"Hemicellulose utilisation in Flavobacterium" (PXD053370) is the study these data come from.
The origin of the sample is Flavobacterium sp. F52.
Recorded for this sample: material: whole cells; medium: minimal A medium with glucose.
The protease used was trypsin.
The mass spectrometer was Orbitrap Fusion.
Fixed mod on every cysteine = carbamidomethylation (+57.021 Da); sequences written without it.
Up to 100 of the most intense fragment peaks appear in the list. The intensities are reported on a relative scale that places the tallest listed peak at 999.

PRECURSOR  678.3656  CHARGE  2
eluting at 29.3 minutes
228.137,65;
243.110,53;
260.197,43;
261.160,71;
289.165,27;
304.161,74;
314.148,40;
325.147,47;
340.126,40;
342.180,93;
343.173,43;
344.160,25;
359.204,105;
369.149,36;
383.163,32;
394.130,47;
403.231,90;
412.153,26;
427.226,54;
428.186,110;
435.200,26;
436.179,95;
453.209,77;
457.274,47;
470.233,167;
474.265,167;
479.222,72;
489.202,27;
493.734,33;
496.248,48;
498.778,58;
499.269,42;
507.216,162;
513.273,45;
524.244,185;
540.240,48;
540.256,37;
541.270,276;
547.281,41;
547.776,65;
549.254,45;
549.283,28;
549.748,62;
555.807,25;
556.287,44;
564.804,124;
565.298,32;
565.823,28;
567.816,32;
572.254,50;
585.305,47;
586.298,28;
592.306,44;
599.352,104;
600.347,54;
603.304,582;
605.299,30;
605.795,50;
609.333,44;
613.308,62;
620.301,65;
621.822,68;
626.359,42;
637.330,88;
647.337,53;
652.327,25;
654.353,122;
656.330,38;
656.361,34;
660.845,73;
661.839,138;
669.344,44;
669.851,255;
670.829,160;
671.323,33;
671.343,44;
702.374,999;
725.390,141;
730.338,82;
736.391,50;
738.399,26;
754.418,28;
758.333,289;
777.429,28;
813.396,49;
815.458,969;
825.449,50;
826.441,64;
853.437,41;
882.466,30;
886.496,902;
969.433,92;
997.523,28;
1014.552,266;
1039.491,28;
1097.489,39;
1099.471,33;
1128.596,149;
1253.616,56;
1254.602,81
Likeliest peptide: LNNQAIVEAVER
Assignment confidence: 0.99
Chemical formula: C57H98N18O20
Monoisotopic mass: 1354.7205 Da
Precursor error: -2.8 ppm
Share of listed intensity explained: 62%
Neutral mass: 1354.717 Da
Assignments: 702.374: y_6; 815.458: y_7; 886.496: y_8; 603.304: y_5; 541.270: b_5; 1014.552: y_9; 669.851: prec-NH3^2+; 524.244: b_5-NH3; 470.233: b_4; 474.265: y_4; 1128.596: y_10; 564.804: y_10^2+; 654.353: b_6; 428.186: internal NNQA; 342.180: b_3; 403.231: y_3; 637.330: b_6-NH3; 453.209: b_4-NH3; 304.161: y_2; 621.822: y_11^2+; 613.308: y_11-NH3^2+; 498.778: y_9-H2O^2+; 427.226: internal NQAI; 243.110: internal NQ; 736.391: b_7-NH3; 325.147: b_3-NH3; 513.273: a_5; 556.287: y_10-NH3^2+; 499.269: y_9-NH3^2+; 626.359: a_6; 882.466: b_8; 997.523: y_9-NH3